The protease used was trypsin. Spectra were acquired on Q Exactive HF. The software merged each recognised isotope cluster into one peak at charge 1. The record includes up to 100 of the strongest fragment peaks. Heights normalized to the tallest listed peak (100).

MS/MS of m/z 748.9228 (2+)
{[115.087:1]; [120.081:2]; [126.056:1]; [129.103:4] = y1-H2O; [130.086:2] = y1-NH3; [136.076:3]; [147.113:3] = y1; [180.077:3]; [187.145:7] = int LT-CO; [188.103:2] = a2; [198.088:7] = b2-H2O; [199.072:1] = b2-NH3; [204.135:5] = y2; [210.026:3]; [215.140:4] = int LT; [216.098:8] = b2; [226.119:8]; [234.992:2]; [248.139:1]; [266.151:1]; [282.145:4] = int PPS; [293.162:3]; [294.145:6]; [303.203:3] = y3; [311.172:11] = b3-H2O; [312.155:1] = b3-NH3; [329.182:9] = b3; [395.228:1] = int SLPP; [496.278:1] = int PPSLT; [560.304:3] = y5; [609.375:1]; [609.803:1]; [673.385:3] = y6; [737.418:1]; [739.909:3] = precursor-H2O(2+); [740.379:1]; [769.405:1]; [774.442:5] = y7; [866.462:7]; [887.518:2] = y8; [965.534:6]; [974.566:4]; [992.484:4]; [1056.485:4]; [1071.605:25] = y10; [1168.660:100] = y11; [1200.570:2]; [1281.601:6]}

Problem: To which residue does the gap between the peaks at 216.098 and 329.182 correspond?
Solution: With a residue mass of 113.084, leucine or isoleucine (L/I) matches the gap of 113.084.

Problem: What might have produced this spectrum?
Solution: QSLPPSLTIQEVGK
Confidence in the match: 99%
Other candidates: n/a

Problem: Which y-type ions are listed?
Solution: y1, y2, y3, y5, y6, y7, y8, y10 and y11.